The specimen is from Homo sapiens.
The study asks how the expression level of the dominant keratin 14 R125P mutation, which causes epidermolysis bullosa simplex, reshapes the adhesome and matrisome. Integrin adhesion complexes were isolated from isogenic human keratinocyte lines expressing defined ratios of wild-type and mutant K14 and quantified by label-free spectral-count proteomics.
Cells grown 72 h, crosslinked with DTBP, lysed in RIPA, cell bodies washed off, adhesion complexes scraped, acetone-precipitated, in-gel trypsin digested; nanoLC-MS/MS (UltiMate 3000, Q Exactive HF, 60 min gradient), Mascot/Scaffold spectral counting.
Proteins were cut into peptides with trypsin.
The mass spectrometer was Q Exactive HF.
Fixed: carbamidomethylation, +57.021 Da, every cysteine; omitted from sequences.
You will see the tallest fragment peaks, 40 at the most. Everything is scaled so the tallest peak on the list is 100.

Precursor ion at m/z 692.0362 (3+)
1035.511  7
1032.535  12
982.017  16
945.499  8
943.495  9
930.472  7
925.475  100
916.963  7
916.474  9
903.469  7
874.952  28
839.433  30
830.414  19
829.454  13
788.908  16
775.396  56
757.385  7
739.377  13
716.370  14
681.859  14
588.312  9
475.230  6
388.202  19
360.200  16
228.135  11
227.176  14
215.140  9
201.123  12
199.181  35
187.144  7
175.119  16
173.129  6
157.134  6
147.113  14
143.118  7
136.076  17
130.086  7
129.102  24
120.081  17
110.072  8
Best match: VQLNLM[Oxidation]DLVSGIP[Oxidation]ATQSQK (35%)
Peak identities:
- 129.102: y1-H2O
- 130.086: y1-NH3
- 147.113: y1
- 228.135: b2
- 388.202: y7^2+
- 757.385: y7-H2O
- 775.396: y7
- 830.414: b7
- 925.475: b8-H2O
- 943.495: b8
- 945.499: y9
- 1032.535: y10